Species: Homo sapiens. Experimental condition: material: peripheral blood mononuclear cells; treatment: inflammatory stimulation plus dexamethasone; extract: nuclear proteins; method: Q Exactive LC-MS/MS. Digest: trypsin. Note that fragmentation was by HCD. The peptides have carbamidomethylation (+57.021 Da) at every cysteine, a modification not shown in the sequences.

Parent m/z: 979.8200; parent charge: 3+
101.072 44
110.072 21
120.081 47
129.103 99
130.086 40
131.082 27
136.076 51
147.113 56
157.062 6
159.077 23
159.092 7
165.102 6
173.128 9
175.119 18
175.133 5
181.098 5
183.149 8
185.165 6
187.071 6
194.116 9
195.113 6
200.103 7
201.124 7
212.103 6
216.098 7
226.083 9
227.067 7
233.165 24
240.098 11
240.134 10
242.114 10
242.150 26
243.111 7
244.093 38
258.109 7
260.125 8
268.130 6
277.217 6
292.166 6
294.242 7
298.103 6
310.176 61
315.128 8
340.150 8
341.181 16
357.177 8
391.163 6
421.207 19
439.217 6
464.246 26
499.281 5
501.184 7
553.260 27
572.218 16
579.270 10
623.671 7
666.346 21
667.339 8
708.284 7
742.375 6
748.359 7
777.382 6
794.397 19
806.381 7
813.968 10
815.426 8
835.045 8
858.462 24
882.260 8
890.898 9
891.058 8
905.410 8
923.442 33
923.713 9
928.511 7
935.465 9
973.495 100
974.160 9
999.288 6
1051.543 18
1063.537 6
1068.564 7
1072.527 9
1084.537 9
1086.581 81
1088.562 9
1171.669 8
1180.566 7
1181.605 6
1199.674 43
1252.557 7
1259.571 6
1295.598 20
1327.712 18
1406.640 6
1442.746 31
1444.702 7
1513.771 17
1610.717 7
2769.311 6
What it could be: {"SATVTRLEDLLQDAQ[+0.9840]DEKEQLNEYK": "85%", "SATVTRLEDLLQDAQDEKEQLNEYK as its M+1 isotope": "15%"}
PTMs: deamidation on Q15; Mass error: +4.4 ppm; Explained intensity: 69%; Bond coverage: 19 of 24; Residues whose order the peaks leave open: S1-A2, V4-E8
Peak assignments, taking the likeliest candidate: 101.072 -> Imm-Q | 129.103 -> y1-H2O | 130.086 -> y1-NH3 | 131.082 -> a2 | 136.076 -> Imm-Y | 147.113 -> y1 | 159.077 -> b2 | 173.128 -> internal TV-CO | 187.071 -> internal DA | 201.124 -> internal TV | 216.098 -> internal QD-CO | 240.098 -> internal EQ-H2O | 242.114 -> b3-H2O | 242.150 -> internal LQ | 244.093 -> internal QD | 258.109 -> internal EQ | 260.125 -> b3 | 268.130 -> y4-H2O 2+ | 292.166 -> y2-H2O | 310.176 -> y2 | 315.128 -> internal QDA | 341.181 -> b4-H2O | 357.177 -> internal LQD | 421.207 -> y3-H2O | 439.217 -> y3 | 553.260 -> y4 | 666.346 -> y5 | 748.359 -> y12 2+ | 777.382 -> y6-NH3 | 794.397 -> y6 | 858.462 -> b8 | 923.442 -> y7 | 973.495 -> b9 | 1051.543 -> y8 | 1063.537 -> b19-H2O 2+ | 1068.564 -> b10-H2O | 1072.527 -> b19 2+ | 1086.581 -> b10 | 1171.669 -> a11 | 1180.566 -> y9 | 1199.674 -> b11 | 1295.598 -> y10 | 1327.712 -> b12 | 1406.640 -> y11-H2O | 1442.746 -> b13 | 1513.771 -> b14 | 1610.717 -> y13